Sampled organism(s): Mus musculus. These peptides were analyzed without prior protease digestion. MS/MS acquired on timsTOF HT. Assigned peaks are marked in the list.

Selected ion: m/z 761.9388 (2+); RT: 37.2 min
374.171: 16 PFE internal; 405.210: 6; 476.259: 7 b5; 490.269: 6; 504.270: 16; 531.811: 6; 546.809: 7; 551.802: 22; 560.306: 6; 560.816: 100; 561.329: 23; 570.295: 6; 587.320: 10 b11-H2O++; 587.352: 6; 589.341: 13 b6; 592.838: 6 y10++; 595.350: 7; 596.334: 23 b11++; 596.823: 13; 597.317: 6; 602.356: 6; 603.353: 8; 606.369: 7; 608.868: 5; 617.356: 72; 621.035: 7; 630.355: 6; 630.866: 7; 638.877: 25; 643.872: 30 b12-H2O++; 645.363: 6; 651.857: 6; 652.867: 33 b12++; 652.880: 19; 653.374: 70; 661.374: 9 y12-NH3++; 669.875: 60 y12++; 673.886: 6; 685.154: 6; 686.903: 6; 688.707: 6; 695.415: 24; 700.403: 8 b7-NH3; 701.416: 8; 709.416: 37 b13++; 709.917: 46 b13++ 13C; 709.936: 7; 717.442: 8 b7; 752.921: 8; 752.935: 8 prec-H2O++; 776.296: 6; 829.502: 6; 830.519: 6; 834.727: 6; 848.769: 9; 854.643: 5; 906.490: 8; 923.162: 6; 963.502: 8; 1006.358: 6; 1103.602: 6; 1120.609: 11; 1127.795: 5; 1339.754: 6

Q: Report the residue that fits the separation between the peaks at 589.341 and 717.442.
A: Subtraction gives 128.101, which matches the residue mass of lysine (K) (128.095).

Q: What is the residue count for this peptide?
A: Length: 14 residues.

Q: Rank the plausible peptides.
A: ALPGHLKPFETLLS (prob. 99%)

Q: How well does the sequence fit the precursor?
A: Referenced to the computed m/z of 761.9350, the error is +4.9 ppm.

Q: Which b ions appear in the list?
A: b5, b6, b7, b11, b12 and b13.